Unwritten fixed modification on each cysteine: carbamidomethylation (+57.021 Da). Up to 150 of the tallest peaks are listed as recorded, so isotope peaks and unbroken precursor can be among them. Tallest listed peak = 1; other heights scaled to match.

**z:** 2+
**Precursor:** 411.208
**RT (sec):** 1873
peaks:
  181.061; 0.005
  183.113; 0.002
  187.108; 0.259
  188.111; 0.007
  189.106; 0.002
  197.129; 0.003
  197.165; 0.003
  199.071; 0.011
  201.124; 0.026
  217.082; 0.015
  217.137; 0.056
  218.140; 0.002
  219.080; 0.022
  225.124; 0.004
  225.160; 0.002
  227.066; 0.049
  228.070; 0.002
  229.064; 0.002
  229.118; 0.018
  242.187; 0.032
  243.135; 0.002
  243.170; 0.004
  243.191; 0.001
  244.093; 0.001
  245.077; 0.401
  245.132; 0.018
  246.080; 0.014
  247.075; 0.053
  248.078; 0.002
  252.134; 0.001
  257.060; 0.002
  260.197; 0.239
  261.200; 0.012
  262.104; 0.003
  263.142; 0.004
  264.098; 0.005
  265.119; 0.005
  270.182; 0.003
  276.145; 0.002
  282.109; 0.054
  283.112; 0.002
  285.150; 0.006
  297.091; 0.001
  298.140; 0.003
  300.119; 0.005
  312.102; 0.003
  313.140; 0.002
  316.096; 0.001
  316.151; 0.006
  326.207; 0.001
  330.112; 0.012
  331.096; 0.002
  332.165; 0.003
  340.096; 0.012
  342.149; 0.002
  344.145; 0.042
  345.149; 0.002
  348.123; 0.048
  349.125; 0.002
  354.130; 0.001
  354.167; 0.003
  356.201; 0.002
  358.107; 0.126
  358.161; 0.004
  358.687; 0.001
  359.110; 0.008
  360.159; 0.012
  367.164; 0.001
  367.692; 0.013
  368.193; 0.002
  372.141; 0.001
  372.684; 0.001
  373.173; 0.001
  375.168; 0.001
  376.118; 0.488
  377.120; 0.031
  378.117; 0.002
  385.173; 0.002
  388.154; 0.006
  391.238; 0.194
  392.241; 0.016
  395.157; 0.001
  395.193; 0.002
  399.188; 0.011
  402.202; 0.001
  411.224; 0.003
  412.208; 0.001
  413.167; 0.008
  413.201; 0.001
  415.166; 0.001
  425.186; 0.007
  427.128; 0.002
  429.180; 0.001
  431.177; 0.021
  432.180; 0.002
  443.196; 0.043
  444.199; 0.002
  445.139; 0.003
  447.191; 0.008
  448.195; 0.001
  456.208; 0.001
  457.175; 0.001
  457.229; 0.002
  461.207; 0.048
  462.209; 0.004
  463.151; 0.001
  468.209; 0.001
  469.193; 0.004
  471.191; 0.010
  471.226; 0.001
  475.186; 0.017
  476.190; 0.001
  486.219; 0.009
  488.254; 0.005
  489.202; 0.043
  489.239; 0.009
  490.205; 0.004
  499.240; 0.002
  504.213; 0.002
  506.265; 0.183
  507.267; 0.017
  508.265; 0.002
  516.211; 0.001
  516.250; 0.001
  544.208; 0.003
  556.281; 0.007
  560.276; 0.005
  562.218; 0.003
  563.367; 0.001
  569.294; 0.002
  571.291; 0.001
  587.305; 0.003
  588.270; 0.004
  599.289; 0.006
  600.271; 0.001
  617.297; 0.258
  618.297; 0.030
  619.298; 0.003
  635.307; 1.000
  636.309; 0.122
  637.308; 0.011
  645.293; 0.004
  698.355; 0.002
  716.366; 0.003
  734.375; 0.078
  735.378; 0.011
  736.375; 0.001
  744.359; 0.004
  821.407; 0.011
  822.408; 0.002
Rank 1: SVEDMIK
Reliability: 0.99
Chemical formula: C34H60N8O13S
Intensity explained: 90%
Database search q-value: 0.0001
Species: Chaetomium thermophilum
Residues whose order the peaks leave open: I6-K7
Assignments: 260.20 y2 | 391.24 y3 | 506.27 y4 | 635.31 y5 | 734.38 y6 | 367.69 y6++ | 187.11 b2 | 316.15 b3 | 431.18 b4 | 562.22 b5 | 242.19 y2-H2O | 243.17 y2-NH3 | 488.25 y4-H2O | 489.24 y4-NH3 | 617.30 y5-H2O | 716.37 y6-H2O | 358.69 y6-H2O++ | 298.14 b3-H2O | 413.17 b4-H2O | 544.21 b5-H2O | 402.20 precursor-H2O++ | 821.41 precursor | 201.12 VE-CO internal | 217.08 ED-CO internal | 217.14 MI-CO internal | 219.08 DM-CO internal | 227.07 ED-H2O internal | 229.12 VE internal | 245.08 ED internal | 245.13 MI internal | 247.08 DM internal | 344.15 VED internal | 358.11 EDM-H2O internal | 360.16 DMI internal | 376.12 EDM internal | 475.19 VEDM internal | 489.20 EDMI internal | 188.11 b2 M+1 | 218.14 MI-CO internal M+1 | 228.07 ED-H2O internal M+1 | 243.19 y2-H2O M+1 | 246.08 ED internal M+1 | 248.08 DM internal M+1 | 261.20 y2 M+1 | 345.15 VED internal M+1 | 359.11 EDM-H2O internal M+1 | 368.19 y6++ M+1 | 377.12 EDM internal M+1 | 392.24 y3 M+1 | 432.18 b4 M+1 | 476.19 VEDM internal M+1 | 490.21 EDMI internal M+1 | 507.27 y4 M+1 | 618.30 y5-H2O M+1 | 619.30 y5-H2O M+2 | 636.31 y5 M+1 | 637.31 y5 M+2 | 735.38 y6 M+1 | 736.38 y6 M+2 | 822.41 precursor M+1

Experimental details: The sample was taken from Thermochaetoides thermophila. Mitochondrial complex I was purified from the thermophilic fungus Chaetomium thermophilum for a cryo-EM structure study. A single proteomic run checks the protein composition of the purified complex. Purified complex I reduced with TCEP, alkylated with IAA, digested on S-Trap, C18 desalted; nanoLC on 50 cm C18 column, 45 min gradient, Orbitrap Fusion Lumos data-dependent HCD. Conditions of this sample: material: purified mitochondrial complex I. Protein cleavage by trypsin. The instrument in this experiment was Orbitrap Fusion Lumos; ions were fragmented by HCD.